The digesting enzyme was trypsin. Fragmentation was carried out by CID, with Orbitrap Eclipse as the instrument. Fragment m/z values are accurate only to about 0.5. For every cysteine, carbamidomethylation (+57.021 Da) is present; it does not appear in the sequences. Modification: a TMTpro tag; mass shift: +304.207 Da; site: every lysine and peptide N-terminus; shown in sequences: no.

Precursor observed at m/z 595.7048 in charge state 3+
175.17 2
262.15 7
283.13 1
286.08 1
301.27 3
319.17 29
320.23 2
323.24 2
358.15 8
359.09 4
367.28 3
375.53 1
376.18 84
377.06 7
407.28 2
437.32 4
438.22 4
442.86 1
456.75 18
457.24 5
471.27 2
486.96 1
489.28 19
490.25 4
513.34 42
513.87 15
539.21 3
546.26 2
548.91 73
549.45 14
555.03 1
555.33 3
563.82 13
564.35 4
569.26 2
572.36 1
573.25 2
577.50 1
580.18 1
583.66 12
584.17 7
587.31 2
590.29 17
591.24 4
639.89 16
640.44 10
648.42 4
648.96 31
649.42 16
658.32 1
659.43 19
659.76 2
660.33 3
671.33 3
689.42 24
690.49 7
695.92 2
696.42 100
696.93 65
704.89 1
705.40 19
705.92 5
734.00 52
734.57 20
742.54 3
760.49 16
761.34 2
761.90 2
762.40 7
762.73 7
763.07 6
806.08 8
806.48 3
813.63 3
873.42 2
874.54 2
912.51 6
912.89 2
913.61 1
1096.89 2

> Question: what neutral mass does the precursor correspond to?
A neutral mass of 1784.093 Da follows from (m/z − 1.00728) × 3.

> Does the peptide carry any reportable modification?
No, none.

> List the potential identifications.
LGALPGVLAVTLGGSR
Match confidence: 99%

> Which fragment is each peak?
262.15 y2 | 319.17 y3 | 376.18 y4 | 489.28 y5 | 590.29 y6 | 689.42 y7 | 760.49 y8 | 873.42 y9 | 437.32 y9(2+) | 563.82 y12(2+) | 659.43 b4 | 813.63 b6 | 912.51 b7 | 456.75 b7(2+) | 513.34 b8(2+) | 548.91 b9(2+) | 648.96 b11(2+) | 705.40 b12(2+) | 734.00 b13(2+) | 762.40 b14(2+) | 806.08 b15(2+) | 358.15 y4-H2O | 573.25 y6-NH3 | 671.33 y7-H2O | 639.89 b11-H2O(2+) | 696.42 b12-H2O(2+) | 377.06 y4 M+1 | 490.25 y5 M+1 | 591.24 y6 M+1 | 690.49 y7 M+1 | 761.34 y8 M+1

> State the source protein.
Polymerase nucleotidyl transferase domain-containing protein (KY5_1927c, A0A291Q626), residues 18 to 33.

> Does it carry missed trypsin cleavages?
No.

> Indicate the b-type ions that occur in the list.
b4, b6, b7, b8, b9, b11, b12, b13, b14 and b15.

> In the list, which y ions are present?
y2, y3, y4, y5, y6, y7, y8, y9 and y12.